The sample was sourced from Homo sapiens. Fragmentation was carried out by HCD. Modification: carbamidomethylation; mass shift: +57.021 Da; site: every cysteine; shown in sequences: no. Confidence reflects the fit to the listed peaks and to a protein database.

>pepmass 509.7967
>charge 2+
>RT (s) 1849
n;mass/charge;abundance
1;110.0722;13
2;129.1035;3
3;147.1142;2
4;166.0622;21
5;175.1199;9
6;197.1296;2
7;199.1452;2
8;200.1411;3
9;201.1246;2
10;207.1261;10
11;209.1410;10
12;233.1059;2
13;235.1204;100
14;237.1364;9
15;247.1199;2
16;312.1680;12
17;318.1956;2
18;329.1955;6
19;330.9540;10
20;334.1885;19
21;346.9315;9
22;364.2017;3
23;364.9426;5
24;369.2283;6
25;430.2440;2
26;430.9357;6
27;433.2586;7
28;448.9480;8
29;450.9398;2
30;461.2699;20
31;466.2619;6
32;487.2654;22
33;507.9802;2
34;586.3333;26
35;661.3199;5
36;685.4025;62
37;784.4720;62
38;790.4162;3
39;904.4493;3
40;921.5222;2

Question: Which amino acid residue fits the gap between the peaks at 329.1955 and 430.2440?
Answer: The difference is 101.0485, which corresponds to threonine (T), residue mass 101.0477.

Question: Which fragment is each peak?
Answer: y1 +R (175.1199) | y3 +PG (329.1955) | y4 +T (430.2440) | y5 +G (487.2654) | y6 +V (586.3333) | y7 +V (685.4025) | y8 +V (784.4720) | y9^2 +H (461.2699) | b2 +PH (235.1204) | b3 +V (334.1885) | b4 +V (433.2586) | y3-NH3 (312.1680) | a2 (207.1261) | int. VV (199.1452) | int. HV-CO (209.1410) | int. HV (237.1364) | imm. H (110.0722)

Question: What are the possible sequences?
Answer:
1. PHVVVGTPGR (confidence 0.99)

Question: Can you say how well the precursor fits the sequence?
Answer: Since the calculated m/z is 509.7933, the error works out to +6.8 ppm.